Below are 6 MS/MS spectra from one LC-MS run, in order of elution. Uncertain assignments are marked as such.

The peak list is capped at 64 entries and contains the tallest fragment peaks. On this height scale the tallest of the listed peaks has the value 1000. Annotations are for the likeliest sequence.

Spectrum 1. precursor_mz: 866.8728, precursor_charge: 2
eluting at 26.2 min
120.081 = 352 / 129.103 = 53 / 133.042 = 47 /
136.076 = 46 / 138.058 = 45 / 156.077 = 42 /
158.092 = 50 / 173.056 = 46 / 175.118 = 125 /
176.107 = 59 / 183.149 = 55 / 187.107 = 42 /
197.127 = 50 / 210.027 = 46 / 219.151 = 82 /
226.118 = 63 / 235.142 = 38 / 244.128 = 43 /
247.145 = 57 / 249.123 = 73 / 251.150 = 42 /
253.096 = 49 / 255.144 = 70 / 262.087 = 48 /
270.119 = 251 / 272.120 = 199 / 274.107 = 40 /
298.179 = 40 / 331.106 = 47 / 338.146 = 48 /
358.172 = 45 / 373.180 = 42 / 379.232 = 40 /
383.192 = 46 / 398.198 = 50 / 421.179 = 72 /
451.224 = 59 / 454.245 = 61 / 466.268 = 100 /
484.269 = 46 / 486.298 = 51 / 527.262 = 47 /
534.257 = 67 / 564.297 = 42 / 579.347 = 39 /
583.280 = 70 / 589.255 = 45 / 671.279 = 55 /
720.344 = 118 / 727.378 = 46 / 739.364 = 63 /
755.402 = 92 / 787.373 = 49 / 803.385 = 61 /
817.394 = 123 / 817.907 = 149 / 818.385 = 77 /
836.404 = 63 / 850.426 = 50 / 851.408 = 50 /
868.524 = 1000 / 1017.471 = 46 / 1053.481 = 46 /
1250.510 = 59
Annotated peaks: imm. F = 120.081 | imm. C(cam) = 133.042 | b2 = 173.056 | a3 = 244.128 | y2-NH3 = 253.096 | y2 = 270.119 | b3 = 272.120 | int. HEA = 338.146 | y4 = 454.245 | y5 = 583.280 | y6 = 720.344 | y9 = 1053.481
Peptide: GDVFTC[Carbamidomethyl]SVM[Oxidation]HEALHN
ID confidence: 99%
Alternative assignments: -
Monoisotopic mass: 1731.7345 Da | Share of listed intensity explained: 25% | Residues whose order the peaks leave open: G1-D2, F4-C6, S7-M9, A12-L13, H14-N15

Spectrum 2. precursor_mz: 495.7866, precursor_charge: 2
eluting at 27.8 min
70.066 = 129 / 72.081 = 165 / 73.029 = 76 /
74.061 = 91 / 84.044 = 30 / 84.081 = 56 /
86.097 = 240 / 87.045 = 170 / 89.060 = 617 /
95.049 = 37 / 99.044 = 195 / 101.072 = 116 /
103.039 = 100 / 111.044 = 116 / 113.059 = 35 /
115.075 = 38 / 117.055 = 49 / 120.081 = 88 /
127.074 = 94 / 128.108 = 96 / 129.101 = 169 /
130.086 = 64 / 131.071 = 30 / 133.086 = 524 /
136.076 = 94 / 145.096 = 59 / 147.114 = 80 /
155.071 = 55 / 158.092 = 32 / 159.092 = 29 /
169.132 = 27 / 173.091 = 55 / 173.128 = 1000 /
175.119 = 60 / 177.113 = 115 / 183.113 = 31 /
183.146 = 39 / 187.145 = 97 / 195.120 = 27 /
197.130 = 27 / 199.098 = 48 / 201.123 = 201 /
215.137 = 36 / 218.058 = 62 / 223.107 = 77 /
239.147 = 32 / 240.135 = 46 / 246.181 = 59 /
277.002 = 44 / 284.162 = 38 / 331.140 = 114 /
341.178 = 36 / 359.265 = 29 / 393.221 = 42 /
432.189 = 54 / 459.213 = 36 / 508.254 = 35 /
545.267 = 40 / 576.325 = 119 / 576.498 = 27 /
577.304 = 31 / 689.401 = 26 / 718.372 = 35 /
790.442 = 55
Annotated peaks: imm. V = 72.081 | a1 = 74.061 | imm. K-NH3 = 84.081 | imm. L/I = 86.097 | y1-H2O = 129.101 | y1-NH3 = 130.086 | y1 = 147.114 | a2 = 173.128 | b2-H2O = 183.113 | b2 = 201.123 | y2 = 246.181 | b3-H2O = 284.162 | y3 = 359.265 | int. TLGC[Carbamidomethyl] = 432.189 | y6 = 689.401 | y7 = 790.442
Peptide: TVTLGC[Carbamidomethyl]LVK
ID confidence: 90%
Alternative assignments: -
Monoisotopic mass: 989.5580 Da | Share of listed intensity explained: 36% | Residues whose order the peaks leave open: T1-V2, L4-C6

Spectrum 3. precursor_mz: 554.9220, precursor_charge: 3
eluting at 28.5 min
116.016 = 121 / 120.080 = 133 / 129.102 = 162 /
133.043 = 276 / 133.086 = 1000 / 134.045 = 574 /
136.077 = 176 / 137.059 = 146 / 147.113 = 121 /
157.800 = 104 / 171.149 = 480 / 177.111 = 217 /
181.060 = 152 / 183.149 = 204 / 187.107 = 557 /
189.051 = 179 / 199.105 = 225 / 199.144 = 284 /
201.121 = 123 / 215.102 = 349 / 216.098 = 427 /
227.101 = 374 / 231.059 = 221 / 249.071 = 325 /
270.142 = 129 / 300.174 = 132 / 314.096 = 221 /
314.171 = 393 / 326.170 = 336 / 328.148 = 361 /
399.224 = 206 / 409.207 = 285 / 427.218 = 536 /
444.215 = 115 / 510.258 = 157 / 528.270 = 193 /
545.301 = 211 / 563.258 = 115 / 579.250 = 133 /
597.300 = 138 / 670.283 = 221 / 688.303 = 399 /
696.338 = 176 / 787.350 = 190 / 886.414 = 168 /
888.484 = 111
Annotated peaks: imm. C(cam) = 133.043 | y1 = 134.045 | b2 = 199.105 | y2-H2O = 231.059 | y2 = 249.071 | int. VVD = 314.171 | int. PEV = 326.170 | b3 = 328.148 | a4 = 399.224 | b4-H2O = 409.207 | b4 = 427.218 | b5-H2O = 510.258 | b5 = 528.270 | b6-H2O = 670.283 | b6 = 688.303
Peptide: TPEVTC[Carbamidomethyl]VVVDVSQDD
ID confidence: 99%
Alternative assignments: -
Monoisotopic mass: 1661.7454 Da | Share of listed intensity explained: 40% | Residues whose order the peaks leave open: T1-P2, V7-Q13

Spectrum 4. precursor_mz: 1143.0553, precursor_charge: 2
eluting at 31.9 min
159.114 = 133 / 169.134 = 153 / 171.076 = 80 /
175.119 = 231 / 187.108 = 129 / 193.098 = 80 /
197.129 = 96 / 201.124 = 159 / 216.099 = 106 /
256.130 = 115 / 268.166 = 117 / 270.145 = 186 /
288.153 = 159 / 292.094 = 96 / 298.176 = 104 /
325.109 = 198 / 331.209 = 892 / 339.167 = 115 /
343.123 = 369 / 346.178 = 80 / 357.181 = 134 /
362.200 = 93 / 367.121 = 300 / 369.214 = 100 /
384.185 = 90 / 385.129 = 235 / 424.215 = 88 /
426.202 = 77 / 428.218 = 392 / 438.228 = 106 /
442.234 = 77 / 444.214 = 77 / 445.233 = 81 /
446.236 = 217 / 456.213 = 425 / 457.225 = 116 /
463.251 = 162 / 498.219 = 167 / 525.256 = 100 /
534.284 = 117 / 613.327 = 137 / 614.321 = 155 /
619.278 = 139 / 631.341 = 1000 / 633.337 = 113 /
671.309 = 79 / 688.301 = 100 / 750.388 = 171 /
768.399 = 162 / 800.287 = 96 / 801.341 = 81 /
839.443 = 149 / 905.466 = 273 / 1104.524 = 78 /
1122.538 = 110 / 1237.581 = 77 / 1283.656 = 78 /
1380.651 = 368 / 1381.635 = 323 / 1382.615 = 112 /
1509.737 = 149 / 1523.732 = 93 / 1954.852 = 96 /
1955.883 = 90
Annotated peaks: a2 = 159.114 | b2 = 187.108 | b3-H2O = 268.166 | int. PAT = 270.145 | int. SVT = 288.153 | int. PVT = 298.176 | y3 = 362.200 | b4-H2O = 369.214 | int. PATN = 384.185 | y4-H2O = 445.233 | y4 = 463.251 | y5 = 534.284 | y6-H2O = 613.327 | y6-NH3 = 614.321 | y6 = 631.341 | y7-H2O = 750.388 | y7 = 768.399 | y8 = 839.443 | y14 = 1509.737
Peptide: VSVTSSSQPVTC[Carbamidomethyl]NVAHPATNTK
ID confidence: 90%
Alternative assignments: -
Monoisotopic mass: 2284.1118 Da | Share of listed intensity explained: 31% | Residues whose order the peaks leave open: V1-S2, V3-Q8, P9-V14, N20-K22

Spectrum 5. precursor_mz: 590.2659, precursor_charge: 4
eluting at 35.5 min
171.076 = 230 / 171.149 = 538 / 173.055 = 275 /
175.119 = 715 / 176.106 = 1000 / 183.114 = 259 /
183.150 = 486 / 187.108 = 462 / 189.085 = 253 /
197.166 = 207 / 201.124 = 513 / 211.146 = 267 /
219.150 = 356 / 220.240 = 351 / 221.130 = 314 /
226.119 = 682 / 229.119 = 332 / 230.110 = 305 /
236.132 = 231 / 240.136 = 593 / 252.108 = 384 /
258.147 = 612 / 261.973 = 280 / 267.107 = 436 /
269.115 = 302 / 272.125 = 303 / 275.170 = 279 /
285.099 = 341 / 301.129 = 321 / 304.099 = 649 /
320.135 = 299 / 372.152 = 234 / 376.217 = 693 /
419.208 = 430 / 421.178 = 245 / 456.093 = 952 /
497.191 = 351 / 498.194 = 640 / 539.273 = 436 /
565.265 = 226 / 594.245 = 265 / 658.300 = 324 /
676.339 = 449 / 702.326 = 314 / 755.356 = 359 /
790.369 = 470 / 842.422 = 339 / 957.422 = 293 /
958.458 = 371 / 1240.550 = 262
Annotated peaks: no ion series assigned
Peptide: unknown

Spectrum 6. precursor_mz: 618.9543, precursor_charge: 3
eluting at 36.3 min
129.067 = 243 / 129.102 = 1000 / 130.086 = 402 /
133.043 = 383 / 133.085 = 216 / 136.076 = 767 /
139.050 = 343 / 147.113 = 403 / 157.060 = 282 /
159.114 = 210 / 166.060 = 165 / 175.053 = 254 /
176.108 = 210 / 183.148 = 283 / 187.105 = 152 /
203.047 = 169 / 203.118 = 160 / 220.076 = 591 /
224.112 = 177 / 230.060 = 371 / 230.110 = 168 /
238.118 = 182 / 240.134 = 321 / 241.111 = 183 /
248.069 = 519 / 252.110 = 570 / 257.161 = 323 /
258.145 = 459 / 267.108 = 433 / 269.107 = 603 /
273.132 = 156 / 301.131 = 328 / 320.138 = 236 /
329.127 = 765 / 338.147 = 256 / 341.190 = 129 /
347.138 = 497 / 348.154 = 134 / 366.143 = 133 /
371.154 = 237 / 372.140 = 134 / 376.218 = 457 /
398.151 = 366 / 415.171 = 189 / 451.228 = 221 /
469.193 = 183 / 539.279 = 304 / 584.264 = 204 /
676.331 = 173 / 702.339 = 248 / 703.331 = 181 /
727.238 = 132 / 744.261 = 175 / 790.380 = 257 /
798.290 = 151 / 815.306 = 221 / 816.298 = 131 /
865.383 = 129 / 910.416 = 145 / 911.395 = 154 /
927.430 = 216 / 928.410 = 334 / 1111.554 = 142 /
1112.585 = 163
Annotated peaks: y1-H2O = 129.102 | y1-NH3 = 130.086 | a1 = 133.043 | imm. Y = 136.076 | y1 = 147.113 | int. SV-CO = 159.114 | int. SV = 187.105 | a2 = 220.076 | int. HN-CO = 224.112 | b2-H2O = 230.060 | int. TQ = 230.110 | int. MH-CO = 241.111 | b2 = 248.069 | int. HN = 252.110 | y2-H2O = 257.161 | y2-NH3 = 258.145 | int. HE = 267.108 | int. MH = 269.107 | b3-H2O = 329.127 | int. HEA = 338.147 | b3 = 347.138 | y3 = 376.218 | int. NHY = 415.171 | int. HEAL = 451.228 | y4 = 539.279 | y5 = 676.331 | y6 = 790.380 | b7 = 815.306 | y7-NH3 = 910.416 | y7 = 927.430 | b8 = 928.410 | y9 = 1111.554
Peptide: C[Carbamidomethyl]SVMHEALHNHYTQK
ID confidence: 90%
Alternative assignments: -
Monoisotopic mass: 1853.8301 Da | Share of listed intensity explained: 65% | Residues whose order the peaks leave open: C1-S2, M4-E6, T13-Q14

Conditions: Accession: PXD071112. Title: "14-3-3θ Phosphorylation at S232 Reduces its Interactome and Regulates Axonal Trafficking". Organism of origin: Mus musculus. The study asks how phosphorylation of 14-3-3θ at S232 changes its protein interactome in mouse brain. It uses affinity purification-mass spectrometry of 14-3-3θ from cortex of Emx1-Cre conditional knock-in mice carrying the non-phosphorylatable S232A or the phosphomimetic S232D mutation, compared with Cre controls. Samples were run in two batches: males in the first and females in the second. Recorded for this sample: material: cerebral cortex; genotype: 14-3-3θ S232A knock-in; sex: female; time: 3 months of age; extract: anti-14-3-3θ immunoprecipitation. The digestion used trypsin. Precursors were fragmented using HCD; instrument: LTQ Orbitrap Velos.